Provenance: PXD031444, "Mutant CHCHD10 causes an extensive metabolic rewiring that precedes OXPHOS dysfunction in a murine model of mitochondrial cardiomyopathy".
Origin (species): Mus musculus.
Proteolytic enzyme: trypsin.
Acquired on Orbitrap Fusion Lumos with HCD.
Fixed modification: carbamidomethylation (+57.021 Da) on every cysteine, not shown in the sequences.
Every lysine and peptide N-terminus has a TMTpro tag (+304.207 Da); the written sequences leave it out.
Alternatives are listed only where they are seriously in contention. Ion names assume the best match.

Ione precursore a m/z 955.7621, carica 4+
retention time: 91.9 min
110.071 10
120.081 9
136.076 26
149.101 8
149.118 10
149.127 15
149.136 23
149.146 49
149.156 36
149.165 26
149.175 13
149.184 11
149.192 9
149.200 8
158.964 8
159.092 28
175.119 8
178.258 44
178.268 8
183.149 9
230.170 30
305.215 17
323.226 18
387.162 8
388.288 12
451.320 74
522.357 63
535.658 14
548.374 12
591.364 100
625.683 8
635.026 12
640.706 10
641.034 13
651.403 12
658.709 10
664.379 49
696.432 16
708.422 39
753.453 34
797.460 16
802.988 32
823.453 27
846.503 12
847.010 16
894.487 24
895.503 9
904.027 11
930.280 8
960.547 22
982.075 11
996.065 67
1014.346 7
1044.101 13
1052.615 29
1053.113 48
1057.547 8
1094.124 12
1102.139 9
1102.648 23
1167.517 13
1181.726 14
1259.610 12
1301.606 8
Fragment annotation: imm Y (136.076), imm W (159.092), cleaved tag (305.215), int(SNNA) (387.162), y1 (451.320), y2 (522.357), b5^2+ (591.364), y3 (651.403), b7^2+ (696.432), y4 (708.422), b8^2+ (753.453), b9^2+ (802.988), y5 (823.453), b10^2+ (846.503), b10^2+ isotope (847.010), y6 (894.487), b12^2+ (960.547), b13^2+ (996.065), b14-NH3^2+ (1044.101), b14^2+ (1052.615), b14^2+ isotope (1053.113), y7 (1057.547), b15^2+ (1102.139), b15^2+ isotope (1102.648), b5 (1181.726), y9 (1259.610)
Best match: AMELKPLNVSNNALVWTASDYADGEAK
Reliability: probable
Mods: only the fixed ones | Molecular formula: C151[13C]21H274N36[15N]6O52S | Mass error: -3.7 ppm | Bond coverage: 17 of 26 | Observed mass: 3819.019 Da | Stretches of unproven order: A1-K5, P6-L7, W16-A18, S19-D20